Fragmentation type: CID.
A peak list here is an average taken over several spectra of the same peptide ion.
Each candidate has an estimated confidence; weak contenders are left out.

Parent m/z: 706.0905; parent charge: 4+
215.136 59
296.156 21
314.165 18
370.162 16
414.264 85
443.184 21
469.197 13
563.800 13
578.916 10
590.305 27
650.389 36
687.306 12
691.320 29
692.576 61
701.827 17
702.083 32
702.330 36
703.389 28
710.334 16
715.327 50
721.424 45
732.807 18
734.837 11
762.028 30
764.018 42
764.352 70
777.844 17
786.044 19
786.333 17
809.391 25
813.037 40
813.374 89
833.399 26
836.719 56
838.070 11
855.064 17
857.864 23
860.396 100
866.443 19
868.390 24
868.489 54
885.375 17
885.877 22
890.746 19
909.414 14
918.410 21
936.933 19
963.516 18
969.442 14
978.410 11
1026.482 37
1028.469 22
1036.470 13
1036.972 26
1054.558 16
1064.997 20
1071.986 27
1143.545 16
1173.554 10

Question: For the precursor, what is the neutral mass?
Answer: First m/z − 1.00728, then × 4: 2820.333 Da.

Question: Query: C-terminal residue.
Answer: Residue: lysine (K).

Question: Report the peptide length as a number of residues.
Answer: 24 residues long.

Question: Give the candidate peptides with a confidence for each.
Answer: EIAAFFAHVTHETGHFC(+57.02)YISEINK - very strong, 99%

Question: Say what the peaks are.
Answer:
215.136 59 a2+
296.156 21 b3-H2O+
314.165 18 b3+
370.162 16 n/a
414.264 85 n/a
443.184 21 n/a
469.197 13 int THET
563.800 13 n/a
578.916 10 n/a
590.305 27 y5+
650.389 36 n/a
687.306 12 n/a
691.320 29 y17+++
692.576 61 n/a
701.827 17 precursor-NH3++++
702.083 32 precursor-NH3++++ isotope
702.330 36 precursor-NH3++++ 2nd isotope
703.389 28 y6+
710.334 16 n/a
715.327 50 n/a
721.424 45 n/a
732.807 18 n/a
734.837 11 y12++
762.028 30 n/a
764.018 42 y19+++
764.352 70 y19+++ isotope
777.844 17 n/a
786.044 19 n/a
786.333 17 n/a
809.391 25 n/a
813.037 40 y20+++
813.374 89 y20+++ isotope
833.399 26 n/a
836.719 56 y21+++
838.070 11 n/a
855.064 17 n/a
857.864 23 n/a
860.396 100 y22+++
866.443 19 y7+
868.390 24 n/a
868.489 54 n/a
885.375 17 n/a
885.877 22 n/a
890.746 19 n/a
909.414 14 y15-H2O++
918.410 21 y15++
936.933 19 n/a
963.516 18 n/a
969.442 14 n/a
978.410 11 n/a
1026.482 37 y8+
1028.469 22 n/a
1036.470 13 y17++
1036.972 26 y17++ isotope
1054.558 16 n/a
1064.997 20 n/a
1071.986 27 y18++
1143.545 16 n/a
1173.554 10 y9+

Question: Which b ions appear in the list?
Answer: b3.

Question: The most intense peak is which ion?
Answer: The peak at m/z 860.396 comes from y22+++, that is, the last 22 residues (AAFFAHVTHETGHFCYISEINK), charge 3+.

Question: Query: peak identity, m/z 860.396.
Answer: The m/z 860.396 peak is y22+++, meaning the last 22 residues (AAFFAHVTHETGHFCYISEINK), charge 3+.